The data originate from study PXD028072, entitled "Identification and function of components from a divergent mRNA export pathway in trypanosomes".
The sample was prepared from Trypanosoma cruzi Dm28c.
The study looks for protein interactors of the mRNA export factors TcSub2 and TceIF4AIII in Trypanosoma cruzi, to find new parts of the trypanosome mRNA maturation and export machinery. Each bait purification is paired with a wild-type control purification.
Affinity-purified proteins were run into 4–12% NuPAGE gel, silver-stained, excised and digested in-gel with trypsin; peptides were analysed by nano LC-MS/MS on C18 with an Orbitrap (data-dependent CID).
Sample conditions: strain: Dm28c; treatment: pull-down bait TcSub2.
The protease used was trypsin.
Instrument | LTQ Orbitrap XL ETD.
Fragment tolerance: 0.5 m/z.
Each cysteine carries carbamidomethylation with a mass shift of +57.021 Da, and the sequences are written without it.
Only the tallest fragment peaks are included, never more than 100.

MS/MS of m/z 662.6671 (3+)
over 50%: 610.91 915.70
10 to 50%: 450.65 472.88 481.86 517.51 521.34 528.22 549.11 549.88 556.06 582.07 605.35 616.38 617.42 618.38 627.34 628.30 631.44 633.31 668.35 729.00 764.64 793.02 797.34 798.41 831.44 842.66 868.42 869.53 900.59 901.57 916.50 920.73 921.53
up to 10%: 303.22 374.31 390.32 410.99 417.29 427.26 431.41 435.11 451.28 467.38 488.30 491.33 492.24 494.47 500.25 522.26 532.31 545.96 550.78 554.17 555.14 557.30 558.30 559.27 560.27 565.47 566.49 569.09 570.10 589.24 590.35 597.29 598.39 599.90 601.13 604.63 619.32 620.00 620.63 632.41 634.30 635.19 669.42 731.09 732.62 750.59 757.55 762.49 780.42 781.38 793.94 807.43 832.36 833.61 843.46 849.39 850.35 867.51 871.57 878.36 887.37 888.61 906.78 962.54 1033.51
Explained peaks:
| m/z | ion |
|---|---|
| 303.22 | y3 +GVK |
| 374.31 | y4 +A |
| 521.34 | y5 +F |
| 668.35 | y6 +F |
| 797.34 | y7 +E |
| 868.42 | y8 +A |
| 491.33 | y9(2+) +I |
| 915.70 | y17(2+) |
| 417.29 | b4 |
| 488.30 | b5 +A |
| 559.27 | b6 +A |
| 842.66 | b16(2+) |
| 920.73 | b18(2+) +GV |
| 522.26 | y5 isotope |
| 669.42 | y6 isotope |
| 798.41 | y7 isotope |
Candidates:
1) GVPYAATEESIAEFFAGVK | near certain, 99%
Mods: none | Chemical formula: C92H136N20O29 | Theoretical neutral mass: 1984.9782 Da | Matched intensity: 25% | Backbone bonds with an ion: 12 of 18 | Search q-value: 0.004 | From protein: Heterogeneous nuclear ribonucleoprotein H/F (TCDM_07178, V5BF44) | Organism: Trypanosoma cruzi